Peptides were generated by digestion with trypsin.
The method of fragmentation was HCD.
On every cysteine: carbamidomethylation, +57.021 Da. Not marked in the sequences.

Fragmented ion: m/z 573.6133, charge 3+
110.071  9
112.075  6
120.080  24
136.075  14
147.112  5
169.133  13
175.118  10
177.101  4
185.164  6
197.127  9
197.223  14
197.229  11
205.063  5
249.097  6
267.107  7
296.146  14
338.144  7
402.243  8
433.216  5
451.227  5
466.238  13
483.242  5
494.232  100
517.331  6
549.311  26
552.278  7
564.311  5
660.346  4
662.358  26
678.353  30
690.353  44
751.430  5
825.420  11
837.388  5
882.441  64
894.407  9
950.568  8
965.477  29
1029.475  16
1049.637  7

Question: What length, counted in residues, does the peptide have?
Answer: It contains 14 residues.

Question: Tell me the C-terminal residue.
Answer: It is arginine (R).

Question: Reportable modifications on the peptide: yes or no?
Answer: Yes. To be listed: oxidation on M7.

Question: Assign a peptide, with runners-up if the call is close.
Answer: RSSYPVM(ox)GFEFQVR, 99%

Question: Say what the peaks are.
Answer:
  120.080 imm. F
  136.075 imm. Y
  169.133 PV-CO internal
  175.118 y1
  197.127 PV internal
  205.063 M(ox)G internal
  296.146 b5^2+
  402.243 y3
  466.238 a4
  494.232 b4
  549.311 y4
  552.278 precursor-CH4SO^3+
  660.346 y5-H2O
  662.358 a6
  678.353 y5
  690.353 b6
  825.420 y6
  837.388 b7
  882.441 y7
  894.407 b8
  965.477 y8-CH4SO
  1029.475 y8

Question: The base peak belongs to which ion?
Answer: That's b4 at m/z 494.232, in other words the first 4 residues (RSSY), charge 1+.